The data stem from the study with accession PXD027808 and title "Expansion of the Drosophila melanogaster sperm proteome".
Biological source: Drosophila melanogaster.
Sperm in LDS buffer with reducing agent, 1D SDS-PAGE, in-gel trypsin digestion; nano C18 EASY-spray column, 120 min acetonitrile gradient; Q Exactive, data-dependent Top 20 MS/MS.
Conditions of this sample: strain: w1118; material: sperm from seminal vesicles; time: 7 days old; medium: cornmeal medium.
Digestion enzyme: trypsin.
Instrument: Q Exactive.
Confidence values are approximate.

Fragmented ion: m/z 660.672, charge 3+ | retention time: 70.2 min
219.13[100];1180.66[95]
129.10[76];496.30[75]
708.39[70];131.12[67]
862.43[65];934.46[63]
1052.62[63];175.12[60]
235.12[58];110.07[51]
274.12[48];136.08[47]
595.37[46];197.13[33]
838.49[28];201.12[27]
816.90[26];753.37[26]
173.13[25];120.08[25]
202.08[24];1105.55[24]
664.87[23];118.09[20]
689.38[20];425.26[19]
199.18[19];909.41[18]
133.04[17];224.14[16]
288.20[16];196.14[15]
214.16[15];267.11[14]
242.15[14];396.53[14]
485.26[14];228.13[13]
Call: IC[+57.0215]YEPHETLEIVAHIR - probable, 90%
PTMs: carbamidomethylation on C2
Theoretical neutral mass: 1978.9935 Da
Intensity explained: 32%
Bond coverage: 7 of 15
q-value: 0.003
Organism: Drosophila melanogaster
Precursor neutral mass: 1978.994 Da
Order not fixed by the main ion series: I1-C2, Y3-H6, E7-I11
Ions assigned: 110.07 Imm-H; 133.04 Imm-C(cam); 136.08 Imm-Y; 175.12 y1; 274.12 b2; 288.20 y2; 425.26 y3; 496.30 y4; 595.37 y5; 1180.66 y10